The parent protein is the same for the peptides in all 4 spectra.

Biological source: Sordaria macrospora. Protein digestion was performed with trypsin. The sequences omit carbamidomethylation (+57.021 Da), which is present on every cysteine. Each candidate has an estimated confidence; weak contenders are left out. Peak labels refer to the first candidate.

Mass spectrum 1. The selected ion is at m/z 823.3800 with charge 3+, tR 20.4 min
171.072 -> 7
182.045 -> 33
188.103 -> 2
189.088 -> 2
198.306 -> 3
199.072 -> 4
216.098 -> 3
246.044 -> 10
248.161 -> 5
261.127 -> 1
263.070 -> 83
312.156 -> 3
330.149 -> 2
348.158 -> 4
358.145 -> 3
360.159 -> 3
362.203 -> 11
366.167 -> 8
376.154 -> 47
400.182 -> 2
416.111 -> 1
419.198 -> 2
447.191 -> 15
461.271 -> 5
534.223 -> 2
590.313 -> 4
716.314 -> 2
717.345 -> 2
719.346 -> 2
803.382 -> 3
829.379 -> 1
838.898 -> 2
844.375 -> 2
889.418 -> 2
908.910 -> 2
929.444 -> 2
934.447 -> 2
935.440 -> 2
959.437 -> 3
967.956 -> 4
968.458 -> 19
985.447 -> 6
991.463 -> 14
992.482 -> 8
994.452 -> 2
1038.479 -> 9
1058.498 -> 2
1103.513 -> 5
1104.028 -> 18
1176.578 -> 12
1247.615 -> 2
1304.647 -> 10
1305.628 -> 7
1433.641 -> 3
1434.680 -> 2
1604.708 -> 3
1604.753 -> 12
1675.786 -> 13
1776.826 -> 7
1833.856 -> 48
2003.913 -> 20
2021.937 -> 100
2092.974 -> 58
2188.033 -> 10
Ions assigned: y2 +TK 248.161, y3 +N 362.203, y4 +V 461.271, y5 +E 590.313, y8 +SQE 934.447, y9 +G 991.463, y11 +GK 1176.578, y12 +A 1247.615, y13 +G 1304.647, y14++ +E 717.345, y16 +GN 1604.753, y17 +A 1675.786, y18 +T 1776.826, y19 +G 1833.856, y20++ +T 967.956, y21 +S 2021.937, y22 +A 2092.974, b2 +DM[Oxidation] 263.070, b3 +L 376.154, b4 +A 447.191, b5 +S 534.223, y19-NH3++ 908.910, y20-NH3++ 959.437, y21-H2O 2003.913, y22-NH3++ 1038.479, y23-H2O 2188.033, b2-CH4SO 199.072, b3-CH4SO 312.156, b3-H2O 358.145, a3 348.158, a4 419.198, int(SQ-CO) 188.103, int(ST) 189.088, int(SQ) 216.098, int(M[Oxidation]L) 261.127
ID: DM[Oxidation]LASTGTAGNEGAGKGSQEEVNTK (prob. 0.99)

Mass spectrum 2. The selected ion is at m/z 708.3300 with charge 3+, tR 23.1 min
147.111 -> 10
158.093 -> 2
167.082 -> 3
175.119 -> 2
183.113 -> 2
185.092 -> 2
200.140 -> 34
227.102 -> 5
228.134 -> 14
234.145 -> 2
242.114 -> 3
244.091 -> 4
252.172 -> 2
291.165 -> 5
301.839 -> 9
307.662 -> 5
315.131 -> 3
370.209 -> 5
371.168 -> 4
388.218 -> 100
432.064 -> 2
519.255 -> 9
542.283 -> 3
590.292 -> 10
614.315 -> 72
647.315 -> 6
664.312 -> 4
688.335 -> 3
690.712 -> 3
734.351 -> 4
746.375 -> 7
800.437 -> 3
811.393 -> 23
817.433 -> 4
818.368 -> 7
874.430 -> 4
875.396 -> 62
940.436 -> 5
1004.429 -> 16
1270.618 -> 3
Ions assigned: y1 +K 147.111, y2 +S 234.145, y3 +G 291.165, y4 +P 388.218, y6 +PE 614.315, y6++ 307.662, y8 +GM[Oxidation] 818.368, y9 +G 875.396, y10 +E 1004.429, b2 +NI 228.134, b5 +KEG 542.283, b7 +GF 746.375, b8 +A 817.433, b9 +G 874.430, y4-H2O 370.209, y9-CH4SO 811.393, y10-CH4SO 940.436, a2 200.140, int(PE) 227.102, int(PGS) 242.114, int(EGG) 244.091
ID: NIKEGGFAGSGTEGGM[Oxidation]PEPGSK (prob. 0.99)

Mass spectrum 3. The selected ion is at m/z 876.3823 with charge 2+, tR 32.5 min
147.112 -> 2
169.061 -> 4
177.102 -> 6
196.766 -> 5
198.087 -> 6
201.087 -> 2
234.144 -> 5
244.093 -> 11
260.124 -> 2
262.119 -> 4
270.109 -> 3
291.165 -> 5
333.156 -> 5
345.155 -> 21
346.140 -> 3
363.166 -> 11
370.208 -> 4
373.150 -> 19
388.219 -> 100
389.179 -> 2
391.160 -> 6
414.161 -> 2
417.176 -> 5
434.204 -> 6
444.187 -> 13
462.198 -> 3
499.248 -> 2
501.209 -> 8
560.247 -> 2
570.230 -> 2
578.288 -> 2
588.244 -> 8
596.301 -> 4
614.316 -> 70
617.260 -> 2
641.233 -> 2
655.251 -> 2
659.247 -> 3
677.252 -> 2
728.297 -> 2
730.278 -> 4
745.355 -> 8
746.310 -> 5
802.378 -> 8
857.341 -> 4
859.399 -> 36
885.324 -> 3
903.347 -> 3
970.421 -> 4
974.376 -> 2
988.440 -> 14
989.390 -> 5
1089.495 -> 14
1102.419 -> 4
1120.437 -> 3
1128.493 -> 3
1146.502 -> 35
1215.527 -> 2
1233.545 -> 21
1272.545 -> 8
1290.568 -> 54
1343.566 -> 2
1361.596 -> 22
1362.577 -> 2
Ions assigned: y1 +K 147.112, y2 +S 234.144, y3 +G 291.165, y4 +P 388.219, y6 +PE 614.316, y7 +M 745.355, y8 +G 802.378, y9 +G 859.399, y10 +E 988.440, y11 +T 1089.495, y12 +G 1146.502, y13 +S 1233.545, y14 +G 1290.568, y15 +A 1361.596, b3 +EGG 244.093, b4 +F 391.160, b5 +A 462.198, y4-H2O 370.208, y5-H2O 499.248, y6-H2O 596.301, y10-H2O 970.421, y12-H2O 1128.493, y13-H2O 1215.527, y14-H2O 1272.545, b2-H2O 169.061, b4-H2O 373.150, b5-H2O 444.187, b6-H2O 501.209, b7-H2O 588.244, b9-H2O 746.310, b12-H2O 989.390, b13-H2O 1120.437, a4 363.166, a5 434.204, int(GGF) 262.119, int(GGFA) 333.156
ID: EGGFAGSGTEGGMPEPGSK (prob. 0.99)

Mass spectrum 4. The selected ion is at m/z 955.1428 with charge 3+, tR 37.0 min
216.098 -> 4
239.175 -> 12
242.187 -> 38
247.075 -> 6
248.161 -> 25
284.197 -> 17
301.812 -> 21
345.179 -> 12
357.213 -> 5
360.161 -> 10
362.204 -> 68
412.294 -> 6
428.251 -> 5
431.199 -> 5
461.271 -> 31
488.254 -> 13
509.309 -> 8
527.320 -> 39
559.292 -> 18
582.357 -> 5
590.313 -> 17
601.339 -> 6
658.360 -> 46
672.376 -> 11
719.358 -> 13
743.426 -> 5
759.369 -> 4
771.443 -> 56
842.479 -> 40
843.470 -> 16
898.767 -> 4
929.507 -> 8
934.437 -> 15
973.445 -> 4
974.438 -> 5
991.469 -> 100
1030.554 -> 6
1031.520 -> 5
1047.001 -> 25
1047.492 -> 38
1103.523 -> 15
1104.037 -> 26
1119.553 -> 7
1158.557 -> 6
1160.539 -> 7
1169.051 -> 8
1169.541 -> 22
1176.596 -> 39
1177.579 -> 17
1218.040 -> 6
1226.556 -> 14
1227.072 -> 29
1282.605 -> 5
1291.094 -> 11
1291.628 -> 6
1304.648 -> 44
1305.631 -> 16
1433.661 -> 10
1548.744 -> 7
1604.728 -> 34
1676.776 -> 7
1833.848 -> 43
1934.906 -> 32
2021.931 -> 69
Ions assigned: y2 +TK 248.161, y3 +N 362.204, y4 +V 461.271, y5 +E 590.313, y6 +E 719.358, y8 +SQ 934.437, y9 +G 991.469, y10 +K 1119.553, y11 +G 1176.596, y13 +GA 1304.648, y14 +E 1433.661, y16 +GN 1604.728, y19 +GTA 1833.848, y20 +T 1934.906, y21 +S 2021.931, y22++ +A 1047.001, y23++ +L 1103.523, y24++ +M 1169.051, y25++ +D 1226.556, b3 +VAL 284.197, b4 +K 412.294, b5 +D 527.320, b6 +M 658.360, b7 +L 771.443, b8 +A 842.479, b9 +S 929.507, b10 +T 1030.554, y3-NH3 345.179, y9-H2O 973.445, y9-NH3 974.438, y11-H2O 1158.557, y24-NH3++ 1160.539, y25-NH3++ 1218.040, b5-H2O 509.309, int(SQ) 216.098, int(LK) 242.187, int(DM) 247.075, int(LKD) 357.213, int(DML) 360.161, int(ALKD) 428.251, int(DMLA) 431.199, int(LKDM) 488.254
ID: VALKDMLASTGTAGNEGAGKGSQEEVNTK (prob. 0.99)

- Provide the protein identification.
  Uncharacterized protein (SMACR_06294, A0A8S9A3K9).

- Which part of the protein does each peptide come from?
  NIKEGGFAGSGTEGGMPEPGSK (101-122), EGGFAGSGTEGGMPEPGSK (104-122), VALKDMLASTGTAGNEGAGKGSQEEVNTK (128-156), DMLASTGTAGNEGAGKGSQEEVNTK (132-156).

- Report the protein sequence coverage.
  The peptides cover 51 of the 174 residues, i.e. 29%.